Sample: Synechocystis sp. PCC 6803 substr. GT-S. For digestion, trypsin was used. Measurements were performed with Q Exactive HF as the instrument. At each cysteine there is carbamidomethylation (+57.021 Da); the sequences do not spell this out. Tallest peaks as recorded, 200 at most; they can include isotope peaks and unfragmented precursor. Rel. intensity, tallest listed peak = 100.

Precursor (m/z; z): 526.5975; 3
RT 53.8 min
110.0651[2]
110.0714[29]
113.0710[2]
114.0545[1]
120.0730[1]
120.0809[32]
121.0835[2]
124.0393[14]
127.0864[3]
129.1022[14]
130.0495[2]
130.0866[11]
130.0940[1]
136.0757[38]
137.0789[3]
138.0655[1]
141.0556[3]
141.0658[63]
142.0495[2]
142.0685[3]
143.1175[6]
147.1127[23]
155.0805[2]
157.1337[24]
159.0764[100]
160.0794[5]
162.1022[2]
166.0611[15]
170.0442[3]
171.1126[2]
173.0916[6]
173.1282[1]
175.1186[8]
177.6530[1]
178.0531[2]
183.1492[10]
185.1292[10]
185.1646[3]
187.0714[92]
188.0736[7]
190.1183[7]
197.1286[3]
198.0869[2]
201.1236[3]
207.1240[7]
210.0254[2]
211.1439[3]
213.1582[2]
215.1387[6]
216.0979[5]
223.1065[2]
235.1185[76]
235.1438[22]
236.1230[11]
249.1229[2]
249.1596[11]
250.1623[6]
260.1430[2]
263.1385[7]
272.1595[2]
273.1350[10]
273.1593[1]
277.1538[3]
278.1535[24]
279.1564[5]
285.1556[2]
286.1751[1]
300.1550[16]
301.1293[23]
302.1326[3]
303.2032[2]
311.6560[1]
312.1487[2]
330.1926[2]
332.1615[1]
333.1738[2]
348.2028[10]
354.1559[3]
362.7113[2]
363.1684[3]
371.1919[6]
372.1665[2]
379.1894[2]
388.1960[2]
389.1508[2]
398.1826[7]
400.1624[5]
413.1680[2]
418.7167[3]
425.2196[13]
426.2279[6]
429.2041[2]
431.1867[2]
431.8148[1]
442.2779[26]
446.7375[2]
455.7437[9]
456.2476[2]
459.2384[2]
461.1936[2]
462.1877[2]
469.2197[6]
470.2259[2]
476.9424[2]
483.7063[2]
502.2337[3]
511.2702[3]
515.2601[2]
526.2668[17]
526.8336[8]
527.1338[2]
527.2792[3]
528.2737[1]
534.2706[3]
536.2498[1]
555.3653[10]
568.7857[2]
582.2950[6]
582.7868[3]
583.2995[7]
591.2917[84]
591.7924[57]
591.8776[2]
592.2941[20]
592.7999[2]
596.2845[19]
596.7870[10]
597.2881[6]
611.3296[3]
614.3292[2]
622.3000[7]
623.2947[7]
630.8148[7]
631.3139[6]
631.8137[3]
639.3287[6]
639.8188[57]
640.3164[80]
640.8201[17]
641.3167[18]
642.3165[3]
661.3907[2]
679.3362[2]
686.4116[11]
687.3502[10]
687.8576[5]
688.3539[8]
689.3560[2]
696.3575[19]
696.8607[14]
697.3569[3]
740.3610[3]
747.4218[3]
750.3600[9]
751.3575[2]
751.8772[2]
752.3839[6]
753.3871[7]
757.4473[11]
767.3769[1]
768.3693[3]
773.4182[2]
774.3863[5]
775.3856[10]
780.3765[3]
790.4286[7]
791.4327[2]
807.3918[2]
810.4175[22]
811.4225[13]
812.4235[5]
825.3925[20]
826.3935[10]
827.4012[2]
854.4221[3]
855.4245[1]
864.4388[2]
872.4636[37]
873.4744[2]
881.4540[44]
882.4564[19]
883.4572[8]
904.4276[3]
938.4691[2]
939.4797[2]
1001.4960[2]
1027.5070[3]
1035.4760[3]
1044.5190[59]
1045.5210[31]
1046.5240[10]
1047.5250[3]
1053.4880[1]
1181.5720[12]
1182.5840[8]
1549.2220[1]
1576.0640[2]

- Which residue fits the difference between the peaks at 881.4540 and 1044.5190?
  The gap comes to 163.0650. The residue that fits is tyrosine (Y), residue mass 163.0633.

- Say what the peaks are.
  147.1127 is y1 +K | 278.1535 is y2 +M | 425.2196 is y3 +F | 640.3164 is y5 +NT | 753.3871 is y6 +I | 810.4175 is y7 +G | 881.4540 is y8 +A | 1044.5190 is y9 +Y | 1181.5720 is y10 +H | 591.2917 is y10^2 | 639.8188 is y11^2 +P | 696.3575 is y12^2 +L | 187.0714 is b2 +GE | 300.1550 is b3 +L | 534.2706 is b5 +PH | 768.3693 is b7 +YA | 825.3925 is b8 +G | 938.4691 is b9 +I | 129.1022 is y1-H2O | 130.0866 is y1-NH3 | 260.1430 is y2-H2O | 622.3000 is y5-H2O | 623.2947 is y5-NH3 | 311.6560 is y5-H2O^2 | 312.1487 is y5-NH3^2 | 864.4388 is y8-NH3 | 582.2950 is y10-H2O^2 | 582.7868 is y10-NH3^2 | 630.8148 is y11-H2O^2 | 687.3502 is y12-H2O^2 | 751.8772 is y13-H2O^2 | 750.3600 is b7-H2O | 1035.4760 is b10-NH3 | 159.0764 is a2 | 272.1595 is a3 | 143.1175 is int GI-CO | 171.1126 is int GI | 183.1492 is int LP-CO | 198.0869 is int NT-H2O | 207.1240 is int PH-CO | 211.1439 is int LP | 216.0979 is int NT | 235.1185 is int PH | 249.1229 is int TF | 273.1350 is int HY-CO | 285.1556 is int GIN | 301.1293 is int HY | 348.2028 is int LPH | 363.1684 is int NTF | 372.1665 is int HYA | 398.1826 is int PHY | 469.2197 is int PHYA | 639.3287 is int PHYAGI | 110.0714 is Imm-H | 120.0809 is Imm-F | 136.0757 is Imm-Y | 121.0835 is Imm-F+i | 137.0789 is Imm-Y+i | 160.0794 is a2+i | 188.0736 is b2+i | 236.1230 is int PH+i | 279.1564 is y2+i | 302.1326 is int HY+i | 470.2259 is int PHYA+i | 591.7924 is y10^2+i | 592.2941 is y10^2+2i | 592.7999 is y10^2+3i | 631.3139 is y11-H2O^2+i | 631.8137 is y11-H2O^2+2i | 641.3167 is y5+i | 642.3165 is y5+2i | 687.8576 is y12-H2O^2+i | 688.3539 is y12-H2O^2+2i | 696.8607 is y12^2+i | 697.3569 is y12^2+2i | 751.3575 is b7-H2O+i | 811.4225 is y7+i | 812.4235 is y7+2i | 826.3935 is b8+i | 827.4012 is b8+2i | 882.4564 is y8+i | 883.4572 is y8+2i | 939.4797 is b9+i | 1045.5210 is y9+i | 1046.5240 is y9+2i | 1047.5250 is y9+3i | 1182.5840 is y10+i

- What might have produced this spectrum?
  GELPHYAGINTFMK (99%)

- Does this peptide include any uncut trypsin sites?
  Missed cleavages: none.

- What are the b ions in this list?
  b2, b3, b5, b7, b8 and b9.